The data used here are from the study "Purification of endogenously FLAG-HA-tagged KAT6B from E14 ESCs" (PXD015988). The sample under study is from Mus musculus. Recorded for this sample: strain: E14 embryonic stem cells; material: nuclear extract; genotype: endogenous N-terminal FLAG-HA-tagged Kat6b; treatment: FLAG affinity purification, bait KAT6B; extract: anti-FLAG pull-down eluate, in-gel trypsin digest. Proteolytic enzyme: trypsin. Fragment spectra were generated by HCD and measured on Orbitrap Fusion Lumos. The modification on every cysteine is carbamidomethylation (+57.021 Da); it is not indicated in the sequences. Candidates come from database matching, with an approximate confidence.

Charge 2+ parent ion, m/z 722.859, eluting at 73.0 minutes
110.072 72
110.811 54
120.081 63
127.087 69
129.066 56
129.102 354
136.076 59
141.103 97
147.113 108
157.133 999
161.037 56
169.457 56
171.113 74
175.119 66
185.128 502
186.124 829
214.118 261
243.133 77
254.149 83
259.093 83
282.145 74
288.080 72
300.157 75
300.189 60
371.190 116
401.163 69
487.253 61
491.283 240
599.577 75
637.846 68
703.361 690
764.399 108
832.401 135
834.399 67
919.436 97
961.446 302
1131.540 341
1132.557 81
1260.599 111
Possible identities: {"AIEGLEEPN[Deamidated]GSSLK": 0.98}
Modifications: deamidation on N9
From protein: Histone acetyltransferase KAT6B (Kat6b, Q8BRB7)
Organism: Mus musculus
Neutral mass: 1443.703 Da
Residues the ladder does not order: A1-I2, P8-N9, G10-L13
Marked peaks: 129.102: y1-H2O, 147.113: y1, 157.133: a2, 171.113: int. GL, 185.128: b2, 243.133: int. IE, 259.093: int. EE, 282.145: int. IEG-H2O, 300.157: int. IEG, 371.190: b4, 491.283: y5, 703.361: y7, 832.401: y8, 961.446: y9, 1131.540: y11, 1260.599: y12